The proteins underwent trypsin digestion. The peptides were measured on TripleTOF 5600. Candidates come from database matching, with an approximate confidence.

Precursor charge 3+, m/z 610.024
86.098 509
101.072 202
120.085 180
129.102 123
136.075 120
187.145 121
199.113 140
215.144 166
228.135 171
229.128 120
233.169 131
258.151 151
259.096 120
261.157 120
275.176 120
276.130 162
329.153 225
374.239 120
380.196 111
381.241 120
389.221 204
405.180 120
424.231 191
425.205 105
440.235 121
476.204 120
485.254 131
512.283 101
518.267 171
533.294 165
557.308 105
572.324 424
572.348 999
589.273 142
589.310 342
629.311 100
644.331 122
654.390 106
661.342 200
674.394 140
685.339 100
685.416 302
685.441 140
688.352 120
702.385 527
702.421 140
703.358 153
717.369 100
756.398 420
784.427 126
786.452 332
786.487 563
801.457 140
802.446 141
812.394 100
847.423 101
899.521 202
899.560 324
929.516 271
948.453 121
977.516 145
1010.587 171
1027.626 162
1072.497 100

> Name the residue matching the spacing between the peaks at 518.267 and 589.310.
It works out to 71.043, which fits alanine (A) (residue mass 71.037).

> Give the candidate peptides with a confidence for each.
IFQEALVQITLPTVQK - 99%

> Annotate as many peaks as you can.
y5 at 572.348; y7 at 786.487; b6 at 702.385; imm(L/I) at 86.098; b5 at 589.310; y8 at 899.560; y6 at 685.416; b8 at 929.516; b3 at 389.221; imm(Q) at 101.072; b4 at 518.267; VQ internal at 228.135; y9-NH3 at 1010.587; y9 at 1027.626; y2-NH3 at 258.151; a6 at 674.394; b7 at 801.457; a2 at 233.169; b7-NH3 at 784.427; y1-H2O at 129.102; y3 at 374.239; FQE internal at 405.180; b2 at 261.157; y2 at 275.176

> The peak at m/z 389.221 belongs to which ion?
m/z 389.221 is assigned as b3, that is, the first 3 residues (IFQ), charge 1+.

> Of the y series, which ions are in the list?
y2, y3, y5, y6, y7, y8 and y9.